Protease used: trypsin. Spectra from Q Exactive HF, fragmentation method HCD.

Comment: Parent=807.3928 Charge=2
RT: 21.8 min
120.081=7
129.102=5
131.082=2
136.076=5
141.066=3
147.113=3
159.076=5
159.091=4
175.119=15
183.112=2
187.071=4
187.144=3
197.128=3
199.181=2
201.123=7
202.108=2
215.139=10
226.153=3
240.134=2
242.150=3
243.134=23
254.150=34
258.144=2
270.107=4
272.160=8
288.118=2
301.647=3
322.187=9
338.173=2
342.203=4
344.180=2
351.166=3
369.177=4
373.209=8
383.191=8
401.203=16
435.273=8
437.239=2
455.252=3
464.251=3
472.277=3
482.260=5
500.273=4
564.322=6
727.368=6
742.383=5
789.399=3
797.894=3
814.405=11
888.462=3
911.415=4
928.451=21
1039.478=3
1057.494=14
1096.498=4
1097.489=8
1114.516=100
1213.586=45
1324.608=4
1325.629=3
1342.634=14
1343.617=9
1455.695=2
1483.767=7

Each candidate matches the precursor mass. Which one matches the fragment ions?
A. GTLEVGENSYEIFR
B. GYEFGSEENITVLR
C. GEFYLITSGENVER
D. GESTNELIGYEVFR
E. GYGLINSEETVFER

A, sequence GTLEVGENSYEIFR.

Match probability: 99%
Ion assignments: 120.081 -> F immonium, 131.082 -> a2, 136.076 -> Y immonium, 141.066 -> b2-H2O, 159.076 -> b2, 175.119 -> y1, 187.071 -> int(GE), 187.144 -> int(TL-CO), 197.128 -> int(TL-H2O), 215.139 -> int(TL), 243.134 -> int(LE), 254.150 -> b3-H2O, 272.160 -> b3, 322.187 -> y2, 342.203 -> int(LEV), 344.180 -> int(TLE), 373.209 -> a4, 383.191 -> b4-H2O, 401.203 -> b4, 435.273 -> y3, 472.277 -> a5, 482.260 -> b5-H2O, 500.273 -> b5, 564.322 -> y4, 727.368 -> y5, 814.405 -> y6, 911.415 -> y7-NH3, 928.451 -> y7, 1039.478 -> y8-H2O, 1057.494 -> y8, 1096.498 -> y9-H2O, 1097.489 -> y9-NH3, 1114.516 -> y9, 1213.586 -> y10, 1324.608 -> y11-H2O, 1342.634 -> y11, 1455.695 -> y12